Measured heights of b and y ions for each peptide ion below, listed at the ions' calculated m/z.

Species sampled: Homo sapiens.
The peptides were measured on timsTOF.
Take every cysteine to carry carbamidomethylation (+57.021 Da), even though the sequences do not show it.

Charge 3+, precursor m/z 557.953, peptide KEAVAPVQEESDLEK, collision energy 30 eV
348.21 87 b7^2+
389.24 18 y3
428.25 56 b4
476.76 100 b9^2+
499.29 71 b5
504.27 60 y4
587.29 50 y10^2+
591.30 37 y5
596.34 49 b6
695.41 66 b7
720.34 50 y6
823.47 44 b8
849.38 81 y7
977.44 44 y8

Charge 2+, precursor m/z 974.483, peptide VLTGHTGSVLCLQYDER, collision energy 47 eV
508.29 31 b5
582.25 60 y4
609.34 100 b6
666.36 79 b7
710.31 65 y5
753.39 61 b8
823.39 65 y6

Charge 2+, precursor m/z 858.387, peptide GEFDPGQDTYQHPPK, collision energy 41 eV
244.17 58 y2
334.14 77 b3
341.22 100 y3
449.17 45 b4
478.28 42 y4
546.22 51 b5
603.24 31 b6
606.34 21 y5
731.30 19 b7
769.40 40 y6
846.33 62 b8
870.45 48 y7
947.37 28 b9
985.47 44 y8
1110.44 20 b10
1113.53 23 y9
1170.55 16 y10
1238.50 54 b11
1267.61 26 y11
1375.55 27 b12
1382.63 40 y12
1472.61 7 b13
1529.70 14 y13

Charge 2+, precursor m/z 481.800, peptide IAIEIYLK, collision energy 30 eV
423.26 46 y3
427.26 100 b4
536.34 25 y4
665.39 51 y5
703.40 52 b6
778.47 62 y6
849.51 56 y7

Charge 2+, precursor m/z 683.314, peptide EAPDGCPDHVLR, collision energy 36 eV
288.20 34 y2
387.27 59 y3
470.19 6 b5
524.33 50 y4
630.22 28 b6
639.36 19 y5
736.41 100 y6
896.44 18 y7
953.46 79 y8
1068.49 43 y9
1165.54 26 y10
1191.51 14 b11

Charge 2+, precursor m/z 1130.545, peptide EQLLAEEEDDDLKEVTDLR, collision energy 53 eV
258.11 48 b2
288.20 100 y2
371.19 64 b3
484.28 33 b4
504.28 32 y4
555.31 35 b5
603.35 19 y5
732.39 5 y6
860.48 15 y7
942.44 25 b8
973.57 44 y8
1088.59 6 y9
1172.50 40 b10
1203.62 24 y10
1447.69 18 y12
1657.74 20 b14

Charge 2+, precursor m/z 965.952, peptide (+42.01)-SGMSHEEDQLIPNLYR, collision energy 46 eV
451.27 17 y3
542.20 11 b5
565.31 25 y4
662.36 100 y5
775.45 26 y6
888.53 11 y7
915.31 13 b8
1016.59 18 y8
1131.62 10 y9
1156.46 9 b10
1260.66 2 y10
1269.54 5 b11
1389.70 2 y11
1526.76 10 y12

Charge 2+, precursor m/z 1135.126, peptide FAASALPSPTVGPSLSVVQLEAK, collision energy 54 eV
448.22 100 b5
561.30 63 b6
588.34 95 y5
687.40 40 y6
745.39 100 b8
842.44 73 b9
873.50 40 y8
1099.58 77 b12
1227.69 96 y12

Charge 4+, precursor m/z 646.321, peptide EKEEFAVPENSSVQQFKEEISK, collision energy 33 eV
258.14 55 b2
347.23 19 y3
476.27 23 y4
516.23 26 b4
568.80 55 y9^2+
605.31 60 y5
661.85 46 y11^2+
663.30 30 b5
705.37 18 y12^2+
733.41 14 y6
734.34 21 b6
762.39 34 y13^2+
826.91 14 y14^2+
833.40 30 b7
875.44 100 y15^2+
930.46 24 b8
1008.54 35 y8
1059.50 27 b9
1136.59 23 y9

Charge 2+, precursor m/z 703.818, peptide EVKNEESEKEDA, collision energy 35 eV
462.22 81 y4
591.26 72 y5
600.30 78 b5
678.29 91 y6
807.34 77 y7
936.38 40 y8
945.42 19 b8
1050.42 76 y9
1073.51 100 b9
1178.52 31 y10